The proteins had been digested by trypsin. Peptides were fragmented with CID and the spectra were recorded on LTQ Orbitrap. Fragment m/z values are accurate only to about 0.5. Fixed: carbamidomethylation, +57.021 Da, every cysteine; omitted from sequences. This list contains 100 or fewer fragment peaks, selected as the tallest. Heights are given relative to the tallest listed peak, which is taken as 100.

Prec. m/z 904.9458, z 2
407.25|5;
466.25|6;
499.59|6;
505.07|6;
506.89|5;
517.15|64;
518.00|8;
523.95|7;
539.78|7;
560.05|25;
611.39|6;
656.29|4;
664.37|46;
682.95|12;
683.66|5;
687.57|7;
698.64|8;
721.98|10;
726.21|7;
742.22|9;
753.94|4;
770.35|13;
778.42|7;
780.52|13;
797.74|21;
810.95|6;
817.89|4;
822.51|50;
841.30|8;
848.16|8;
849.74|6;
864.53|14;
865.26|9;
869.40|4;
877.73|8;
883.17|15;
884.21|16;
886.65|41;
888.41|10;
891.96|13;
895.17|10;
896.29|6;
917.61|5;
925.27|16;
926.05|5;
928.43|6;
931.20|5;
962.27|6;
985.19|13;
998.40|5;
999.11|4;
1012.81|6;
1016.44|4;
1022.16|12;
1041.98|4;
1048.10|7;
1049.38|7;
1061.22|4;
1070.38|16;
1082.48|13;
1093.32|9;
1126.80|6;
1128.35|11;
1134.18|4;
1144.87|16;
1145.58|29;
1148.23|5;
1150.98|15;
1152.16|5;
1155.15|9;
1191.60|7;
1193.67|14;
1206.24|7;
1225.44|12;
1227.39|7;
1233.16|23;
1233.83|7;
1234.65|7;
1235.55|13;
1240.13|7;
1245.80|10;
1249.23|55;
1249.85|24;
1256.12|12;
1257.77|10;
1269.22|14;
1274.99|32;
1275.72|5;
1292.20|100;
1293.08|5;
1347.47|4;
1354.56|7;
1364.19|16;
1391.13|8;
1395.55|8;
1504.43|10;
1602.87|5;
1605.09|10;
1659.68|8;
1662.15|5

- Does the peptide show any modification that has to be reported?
  No.

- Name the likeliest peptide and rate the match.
  ITTEDPLNNFFPDTGK, very strong

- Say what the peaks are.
  y5 (517.15), y5 iso1 (518.00), b5 (560.05), y6 (664.37), y12++ (682.95), a7 (742.22), b7 (770.35), y14++ (797.74), b8 (884.21), y8 (925.27), b9 (998.40), b10-NH3 (1128.35), b10 (1145.58), y11 (1249.23), b11 (1292.20), b11 iso1 (1293.08), y12-NH3 (1347.47), b13 (1504.43)

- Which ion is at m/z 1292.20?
  m/z 1292.20 = b11; the first 11 residues (ITTEDPLNNFF), charge 1+.

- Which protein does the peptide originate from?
  Pyruvate carboxylase (C8U37_10548, A0A2T5IMW3), residues 343 to 358.

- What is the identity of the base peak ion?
  m/z 1292.20 is assigned as b11, that is, the first 11 residues (ITTEDPLNNFF), charge 1+.

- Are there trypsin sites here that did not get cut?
  No missed sites.